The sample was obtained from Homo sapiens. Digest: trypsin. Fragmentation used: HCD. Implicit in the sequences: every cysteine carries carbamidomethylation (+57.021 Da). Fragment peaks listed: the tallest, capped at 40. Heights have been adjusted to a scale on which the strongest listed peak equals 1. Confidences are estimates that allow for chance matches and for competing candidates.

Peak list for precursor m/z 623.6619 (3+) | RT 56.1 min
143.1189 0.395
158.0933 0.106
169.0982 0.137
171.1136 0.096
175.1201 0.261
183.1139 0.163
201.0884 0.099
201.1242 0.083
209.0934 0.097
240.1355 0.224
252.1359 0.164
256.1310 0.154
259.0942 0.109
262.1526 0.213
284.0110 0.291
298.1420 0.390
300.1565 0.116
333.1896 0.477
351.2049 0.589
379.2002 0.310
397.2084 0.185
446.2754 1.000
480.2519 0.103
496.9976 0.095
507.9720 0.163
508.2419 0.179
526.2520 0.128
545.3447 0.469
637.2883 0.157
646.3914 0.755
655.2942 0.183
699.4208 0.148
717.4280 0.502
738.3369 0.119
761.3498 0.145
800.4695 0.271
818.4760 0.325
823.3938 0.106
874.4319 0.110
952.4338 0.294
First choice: Q(deam)PAVEEPAEVTATVLASR (confidence 99%)
PTMs: deamidation on Q1
Elemental formula: C80H133N21O30
Precursor error: +6.0 ppm
Bonds covered: 14 of 17
Protein's organism: Homo sapiens
Neutral mass: 1867.964 Da
Order not fixed by the main ion series: Q1-A3, P7-A8
Fragment assignments:
143.1189  internal AV-CO
158.0933  y1-NH3
169.0982  internal PA
171.1136  internal AV
175.1201  y1
183.1139  internal VT-H2O
201.0884  internal AE
201.1242  internal VT
209.0934  b2-H2O
259.0942  internal EE
262.1526  y2
298.1420  b3
300.1565  internal AVE
333.1896  y3
379.2002  b4-H2O
397.2084  b4
446.2754  y4
508.2419  b5-H2O
526.2520  b5
545.3447  y5
637.2883  b6-H2O
646.3914  y6
655.2942  b6
699.4208  y7-H2O
717.4280  y7
800.4695  y8-H2O
818.4760  y8
823.3938  b8
952.4338  b9